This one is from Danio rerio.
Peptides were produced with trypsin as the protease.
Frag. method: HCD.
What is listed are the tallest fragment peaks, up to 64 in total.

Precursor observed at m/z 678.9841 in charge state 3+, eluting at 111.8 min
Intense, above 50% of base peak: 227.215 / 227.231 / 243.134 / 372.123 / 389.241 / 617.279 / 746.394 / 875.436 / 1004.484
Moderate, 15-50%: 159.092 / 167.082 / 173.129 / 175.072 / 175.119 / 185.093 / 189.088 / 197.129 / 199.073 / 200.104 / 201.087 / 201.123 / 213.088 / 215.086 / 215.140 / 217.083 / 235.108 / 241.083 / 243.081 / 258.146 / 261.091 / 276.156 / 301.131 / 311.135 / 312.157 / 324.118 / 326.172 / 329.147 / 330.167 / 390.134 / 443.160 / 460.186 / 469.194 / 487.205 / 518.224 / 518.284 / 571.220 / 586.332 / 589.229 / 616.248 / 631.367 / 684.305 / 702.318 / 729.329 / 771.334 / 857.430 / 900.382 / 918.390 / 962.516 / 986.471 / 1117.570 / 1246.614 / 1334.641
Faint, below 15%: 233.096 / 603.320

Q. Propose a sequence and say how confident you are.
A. EMEAQISELQ(deam)EDLELEK [0.99]

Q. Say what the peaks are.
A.
m/z 276.156: y2
m/z 389.241: y3
m/z 518.284: y4
m/z 631.367: y5
m/z 746.394: y6
m/z 875.436: y7
m/z 1004.484: y8
m/z 1117.570: y9
m/z 1246.614: y10
m/z 261.091: b2
m/z 390.134: b3
m/z 589.229: b5
m/z 702.318: b6
m/z 918.390: b8
m/z 258.146: y2-H2O
m/z 857.430: y7-H2O
m/z 986.471: y8-H2O
m/z 243.081: b2-H2O
m/z 372.123: b3-H2O
m/z 443.160: b4-H2O
m/z 571.220: b5-H2O
m/z 684.305: b6-H2O
m/z 771.334: b7-H2O
m/z 900.382: b8-H2O
m/z 233.096: a2
m/z 173.129: int(IS-CO)
m/z 189.088: int(SE-CO)
m/z 199.073: int(SE-H2O)
m/z 200.104: int(AQ)
m/z 201.087: int(EA)
m/z 201.123: int(IS)
m/z 215.140: int(EL-CO)
m/z 217.083: int(SE)
m/z 243.134: int(EL)
m/z 311.135: int(EAQ-H2O)
m/z 312.157: int(ISE-H2O)
m/z 329.147: int(EAQ)
m/z 330.167: int(ISE)
m/z 460.186: int(MEAQ)
m/z 487.205: int(LQ(deam)ED)

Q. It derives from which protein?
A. Myosin-9a isoform X1 (myh9a, A0A8M2BD16), residues 1112 to 1128.

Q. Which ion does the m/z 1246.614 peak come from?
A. It is y10 at m/z 1246.614: the last 10 residues (ELQEDLELEK), charge 1+.

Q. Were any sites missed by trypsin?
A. No missed cleavages.